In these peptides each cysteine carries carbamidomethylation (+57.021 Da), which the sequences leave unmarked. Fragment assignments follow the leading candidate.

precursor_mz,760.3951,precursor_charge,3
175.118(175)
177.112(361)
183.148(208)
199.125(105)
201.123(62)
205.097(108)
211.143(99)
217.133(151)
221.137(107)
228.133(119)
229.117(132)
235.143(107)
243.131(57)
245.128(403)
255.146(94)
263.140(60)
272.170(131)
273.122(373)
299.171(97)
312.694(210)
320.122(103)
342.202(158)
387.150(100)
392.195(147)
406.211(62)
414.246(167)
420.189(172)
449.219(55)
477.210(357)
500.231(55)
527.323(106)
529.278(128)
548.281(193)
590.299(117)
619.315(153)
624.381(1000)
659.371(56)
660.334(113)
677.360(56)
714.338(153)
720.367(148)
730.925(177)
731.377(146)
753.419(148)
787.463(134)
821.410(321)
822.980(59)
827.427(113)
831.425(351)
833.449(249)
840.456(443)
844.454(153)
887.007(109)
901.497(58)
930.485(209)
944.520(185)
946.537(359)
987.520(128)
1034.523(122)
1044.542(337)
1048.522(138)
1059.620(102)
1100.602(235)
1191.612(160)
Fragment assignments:
175.118 → y1 +R
272.170 → y2 +P
414.246 → y4 +AA
527.323 → y5 +L
624.381 → y6 +P
312.694 → y6 2+
753.419 → y7 +E
840.456 → y8 +S
987.520 → y9 +F
1044.542 → y10 +G
1191.612 → y11 +F
320.122 → b3 +N[+0.9840]GF
660.334 → b6 +LNL
731.377 → b7 +A
844.454 → b8 +L
255.146 → y2-NH3
714.338 → b7-NH3
827.427 → b8-NH3
299.171 → internal NLA
392.195 → internal PFF
449.219 → internal PFFG
Top hit: N[+0.9840]GFLNLALPFFGFSEPLAAPR
Match confidence: 0.85
Alternative assignments: anything else, probability 0.15
Modified residues: deamidation on N1
Formula: C110H159N25O28
Explained intensity: 37%
Cleavages seen: 14 of 20
Protein match: Ubiquitin-like modifier-activating enzyme 1 (UBA1, P22314)
Residues: 924-944
Species: Homo sapiens
Precursor neutral mass: 2278.163 Da
Residues whose order the peaks leave open: N1-F3, L4-L6, P9-F10

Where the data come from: The specimen is from Homo sapiens. Conditions of this sample: material: colon mucosal biopsy (sigmoid colon); clinical group: healthy; treatment: formalin-fixed paraffin-embedded; time: 30 min at room temperature before stabilization; method: label-free nanoLC-MS/MS, Q Exactive Plus, positive HCD. Proteins were digested with trypsin. Which fragmentation method? HCD.